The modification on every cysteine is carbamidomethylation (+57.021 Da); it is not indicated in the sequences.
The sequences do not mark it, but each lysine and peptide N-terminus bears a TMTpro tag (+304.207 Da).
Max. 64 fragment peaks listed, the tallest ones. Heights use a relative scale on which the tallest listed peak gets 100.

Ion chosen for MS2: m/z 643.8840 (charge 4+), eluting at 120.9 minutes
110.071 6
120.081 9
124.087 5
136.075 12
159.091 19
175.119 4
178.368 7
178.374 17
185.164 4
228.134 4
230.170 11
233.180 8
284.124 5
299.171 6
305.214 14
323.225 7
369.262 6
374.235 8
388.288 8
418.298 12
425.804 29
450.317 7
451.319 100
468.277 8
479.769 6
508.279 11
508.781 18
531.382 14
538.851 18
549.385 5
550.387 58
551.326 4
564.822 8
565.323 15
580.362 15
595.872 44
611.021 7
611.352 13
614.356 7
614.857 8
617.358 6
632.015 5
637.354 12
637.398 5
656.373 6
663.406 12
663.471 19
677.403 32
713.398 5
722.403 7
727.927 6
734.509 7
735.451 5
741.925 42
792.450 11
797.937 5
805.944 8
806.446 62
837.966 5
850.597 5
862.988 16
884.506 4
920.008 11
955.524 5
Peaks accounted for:
| m/z | ion |
|---|---|
| 451.319 | y1 +K |
| 550.387 | y2 +V |
| 663.471 | y3 +L |
| 734.509 | y4 +A |
| 369.262 | b1^2 +K |
| 850.597 | b2 +L |
| 425.804 | b2^2 |
| 538.851 | b4^2 +PE |
| 595.872 | b5^2 +N |
| 677.403 | b6^2 +Y |
| 741.925 | b7^2 +E |
| 806.446 | b8^2 +E |
| 862.988 | b9^2 +L |
| 920.008 | b10^2 +N |
| 955.524 | b11^2 +A |
| 797.937 | b8-NH3^2 |
| 228.134 | int. LN |
| 299.171 | int. LNA |
| 136.075 | Y immonium |
| 305.214 | intact tag |
Peptide call: KLPENYEELNALVK, probability 99%
Modifications: only the fixed ones | Theoretical neutral mass: 2571.5094 Da | Intensity explained: 57% | Cleavages seen: 12 of 13 | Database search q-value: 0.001 | Protein match: Carboxypeptidase B (Cpb1, B2RS76) | Location: 317-330 | Taxon: Mus musculus | Neutral mass: 2571.507 Da | Specificity: one end was not made by the enzyme

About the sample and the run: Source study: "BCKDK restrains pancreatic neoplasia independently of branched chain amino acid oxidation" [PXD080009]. This sample is of Mus musculus origin. Sample conditions: material: pancreas tissue; extract: phosphopeptide enrichment (Fe-NTA). Proteins were cut into peptides with trypsin. MS2 spectra: HCD, acquired on Orbitrap Fusion Lumos.